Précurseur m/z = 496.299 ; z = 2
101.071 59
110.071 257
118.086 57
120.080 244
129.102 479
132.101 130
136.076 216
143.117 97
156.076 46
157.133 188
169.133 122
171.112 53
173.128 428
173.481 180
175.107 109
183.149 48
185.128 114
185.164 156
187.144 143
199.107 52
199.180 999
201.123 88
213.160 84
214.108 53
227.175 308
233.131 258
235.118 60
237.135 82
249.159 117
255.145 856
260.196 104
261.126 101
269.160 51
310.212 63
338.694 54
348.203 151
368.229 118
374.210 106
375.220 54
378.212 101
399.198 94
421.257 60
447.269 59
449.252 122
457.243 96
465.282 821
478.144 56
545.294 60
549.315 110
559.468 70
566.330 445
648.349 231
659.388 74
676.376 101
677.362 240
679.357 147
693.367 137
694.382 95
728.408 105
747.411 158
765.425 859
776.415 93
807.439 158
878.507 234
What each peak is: y1 = 118.086 | y2 = 255.145 | y3 = 368.229 | y4 = 465.282 | y5 = 566.330 | y6 = 694.382 | y7 = 765.425 | y8 = 878.507 | b2 = 227.175 | y2-18 = 237.135 | y4-18 = 447.269 | y6-18 = 676.376 | y6-17 = 677.362 | y6-18^2 = 338.694 | y7-18 = 747.411 | y7-18^2 = 374.210 | a2 = 199.180 | int LA-28 = 157.133 | int TP-28 = 171.112 | int LA = 185.128 | int TP = 199.107 | int PLH = 348.203 | int TPLH = 449.252 | imm. Q = 101.071 | imm. H = 110.071
What it could be:
1) LLAQTPLHV	99%
Formula: C46H78N12O12
Calculated mass: 990.5862 Da
Protein: Receptor-interacting serine/threonine-protein kinase 4 (RIPK4, P57078)
Location: 683-691

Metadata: Sampled organism(s): Homo sapiens. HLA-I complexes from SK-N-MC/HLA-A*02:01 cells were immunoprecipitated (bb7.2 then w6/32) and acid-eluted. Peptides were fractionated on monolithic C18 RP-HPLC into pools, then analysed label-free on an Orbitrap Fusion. Sample conditions: run type: fraction series; strain: SK-N-MC expressing HLA-A*02:01; material: cells; health: Ewing sarcoma; treatment: untreated; extract: HLA class I peptides (bb7.2 immunoprecipitation); fraction: 10. Data were acquired on peptides that had not been treated with a protease. Instrument used: Orbitrap Fusion.